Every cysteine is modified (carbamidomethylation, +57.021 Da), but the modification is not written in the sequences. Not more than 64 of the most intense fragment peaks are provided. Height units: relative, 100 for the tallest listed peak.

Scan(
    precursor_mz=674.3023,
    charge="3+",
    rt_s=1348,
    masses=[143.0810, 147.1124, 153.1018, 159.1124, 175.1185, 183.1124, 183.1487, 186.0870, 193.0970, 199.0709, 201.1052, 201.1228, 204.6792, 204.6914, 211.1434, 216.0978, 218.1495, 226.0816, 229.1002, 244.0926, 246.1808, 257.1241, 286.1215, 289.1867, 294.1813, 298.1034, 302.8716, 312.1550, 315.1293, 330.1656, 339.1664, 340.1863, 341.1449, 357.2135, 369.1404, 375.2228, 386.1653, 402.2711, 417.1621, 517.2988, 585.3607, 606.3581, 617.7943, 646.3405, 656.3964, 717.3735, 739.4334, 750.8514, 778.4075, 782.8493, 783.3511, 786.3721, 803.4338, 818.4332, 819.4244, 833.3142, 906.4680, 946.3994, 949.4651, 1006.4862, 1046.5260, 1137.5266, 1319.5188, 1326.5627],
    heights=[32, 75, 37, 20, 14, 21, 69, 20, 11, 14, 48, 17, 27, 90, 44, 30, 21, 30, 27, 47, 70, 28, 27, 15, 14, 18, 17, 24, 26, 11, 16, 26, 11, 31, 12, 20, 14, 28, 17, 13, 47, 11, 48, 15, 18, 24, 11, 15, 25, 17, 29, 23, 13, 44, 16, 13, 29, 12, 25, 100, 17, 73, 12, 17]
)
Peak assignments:
143.0810,b2
147.1124,y1
246.1808,y2
257.1241,b3
315.1293,internal ANE
340.1863,internal PIE
357.2135,y3-H2O
369.1404,b4-NH3
375.2228,y3
386.1653,b4
585.3607,y5
656.3964,y6
739.4334,y7-CH4SO
750.8514,y13-CH4SO++
782.8493,y13++
783.3511,y13++ isotope
803.4338,y7
Sequence: AANEAGYFNEEM(ox)APIEVK with a sodium ion in place of a proton (+21.982 Da); the site is not settled
ID confidence: 90%
Organism: Mus musculus
Neutral mass: 2019.885 Da

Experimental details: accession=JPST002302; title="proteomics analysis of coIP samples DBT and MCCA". The biological source of the sample is Mus musculus. Heart lysates in RIPA buffer immunoprecipitated with anti-DBT, anti-MCCA or IgG on protein G beads; tryptic peptides analysed label-free by nanoLC C18 on Q Exactive HF, positive ESI, data-dependent acquisition. Recorded for this sample: genotype: wild type; treatment: IgG control pull-down. Digestion of the proteins employed trypsin. Peptides were fragmented with HCD.